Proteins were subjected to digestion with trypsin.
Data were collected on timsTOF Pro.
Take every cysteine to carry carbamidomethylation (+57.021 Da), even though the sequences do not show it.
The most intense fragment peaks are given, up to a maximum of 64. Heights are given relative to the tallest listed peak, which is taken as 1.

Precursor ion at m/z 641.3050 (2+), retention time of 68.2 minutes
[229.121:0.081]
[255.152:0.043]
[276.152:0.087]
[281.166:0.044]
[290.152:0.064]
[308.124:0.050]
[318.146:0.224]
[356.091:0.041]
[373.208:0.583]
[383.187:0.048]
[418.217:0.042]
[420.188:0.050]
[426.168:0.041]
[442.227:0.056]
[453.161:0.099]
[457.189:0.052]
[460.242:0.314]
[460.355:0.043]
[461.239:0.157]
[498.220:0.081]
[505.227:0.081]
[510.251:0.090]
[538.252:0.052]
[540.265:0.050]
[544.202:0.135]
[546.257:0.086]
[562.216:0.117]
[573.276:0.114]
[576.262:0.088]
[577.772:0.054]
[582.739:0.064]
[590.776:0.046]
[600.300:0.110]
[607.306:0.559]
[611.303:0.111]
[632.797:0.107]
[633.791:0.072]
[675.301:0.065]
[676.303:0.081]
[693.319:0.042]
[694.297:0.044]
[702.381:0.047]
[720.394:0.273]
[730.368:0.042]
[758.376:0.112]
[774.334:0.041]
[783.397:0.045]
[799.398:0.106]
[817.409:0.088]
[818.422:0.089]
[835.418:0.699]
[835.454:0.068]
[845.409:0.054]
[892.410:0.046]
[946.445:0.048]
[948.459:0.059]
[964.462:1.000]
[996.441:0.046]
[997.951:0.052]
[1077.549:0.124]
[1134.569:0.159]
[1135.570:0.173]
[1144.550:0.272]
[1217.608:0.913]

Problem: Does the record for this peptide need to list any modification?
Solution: Yes, the peptide has oxidation on M1.

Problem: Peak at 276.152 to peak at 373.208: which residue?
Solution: With a residue mass of 97.053, proline (P) matches the gap of 97.056.

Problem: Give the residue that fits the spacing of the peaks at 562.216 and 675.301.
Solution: For a gap of 113.085, the match is leucine or isoleucine (L/I), with residue mass 113.084.

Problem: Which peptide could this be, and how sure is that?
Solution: M(+15.99)GLEDLFSPEK
How sure: 99%
Also possible: n/a

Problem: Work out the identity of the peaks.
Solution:
y8: 964.462
y7: 835.418
y3: 373.208
y5: 607.306
y4: 460.242
y6: 720.394
b3: 318.146
y10 13C: 1135.570
y10: 1134.569
b5-H2O: 544.202
y9: 1077.549
b5: 562.216
b7-CH4SO: 758.376
b6-CH4SO: 611.303
p-NH3++: 632.797
y7-H2O: 817.409
y2: 276.152
b5-CH4SO: 498.220
int. EDLF: 505.227
b6: 675.301
a3: 290.152
y4-H2O: 442.227
b8-CH4SO: 845.409
y8-H2O: 946.445
y6-H2O: 702.381
y7++: 418.217

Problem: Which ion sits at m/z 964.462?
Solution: At m/z 964.462 the ion is y8, which denotes the last 8 residues (EDLFSPEK), charge 1+.

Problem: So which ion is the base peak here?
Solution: The signal at m/z 964.462 corresponds to y8, namely the last 8 residues (EDLFSPEK), charge 1+.

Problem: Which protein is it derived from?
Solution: Antithrombin-III (SERPINC1, P41361, Bos taurus), residues 371 to 381; number of other genes with the same peptide: 6.